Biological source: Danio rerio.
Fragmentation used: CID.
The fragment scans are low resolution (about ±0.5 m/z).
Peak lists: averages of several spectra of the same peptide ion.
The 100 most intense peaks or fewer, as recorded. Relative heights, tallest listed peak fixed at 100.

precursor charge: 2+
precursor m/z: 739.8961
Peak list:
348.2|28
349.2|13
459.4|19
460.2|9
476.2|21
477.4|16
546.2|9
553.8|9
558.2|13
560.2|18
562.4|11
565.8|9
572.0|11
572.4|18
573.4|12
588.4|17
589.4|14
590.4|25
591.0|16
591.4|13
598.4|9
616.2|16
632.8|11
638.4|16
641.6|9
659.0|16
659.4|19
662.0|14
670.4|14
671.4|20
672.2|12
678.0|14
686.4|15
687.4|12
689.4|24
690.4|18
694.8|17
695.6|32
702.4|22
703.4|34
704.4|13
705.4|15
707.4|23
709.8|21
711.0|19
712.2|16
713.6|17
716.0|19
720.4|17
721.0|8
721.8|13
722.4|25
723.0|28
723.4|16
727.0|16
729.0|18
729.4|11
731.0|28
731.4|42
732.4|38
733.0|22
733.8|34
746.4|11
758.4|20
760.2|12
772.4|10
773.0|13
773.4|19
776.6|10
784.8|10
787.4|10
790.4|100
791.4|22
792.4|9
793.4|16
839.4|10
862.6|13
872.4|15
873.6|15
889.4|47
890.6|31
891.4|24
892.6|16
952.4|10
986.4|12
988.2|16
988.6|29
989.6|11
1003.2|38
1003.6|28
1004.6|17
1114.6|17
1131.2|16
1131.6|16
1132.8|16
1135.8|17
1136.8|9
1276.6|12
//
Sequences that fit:
* ITEFVVSNLQSGGK	confident, 99%
Formula: C65H107N17O22; Explained intensity: 33%; Bonds covered: 6 of 13
Fragment matches: 348.2 y(4); 476.2 y(5) +Q; 703.4 y(7) +NL; 790.4 y(8) +S; 889.4 y(9) +V; 988.6 y(10) +V; 590.4 b(5); 689.4 b(6) +V; 1003.6 b(9) +SNL; 1131.6 b(10) +Q; 686.4 y(7)-17; 772.4 y(8)-18; 773.4 y(8)-17; 671.4 b(6)-18; 758.4 b(7)-18; 1114.6 b(10)-17; 572.4 b(5)-18 or y(6)-17; 731.0 precursor-18(2+); 704.4 y(7)+i; 791.4 y(8)+i; 890.6 y(9)+i; 989.6 y(10)+i; 1004.6 b(9)+i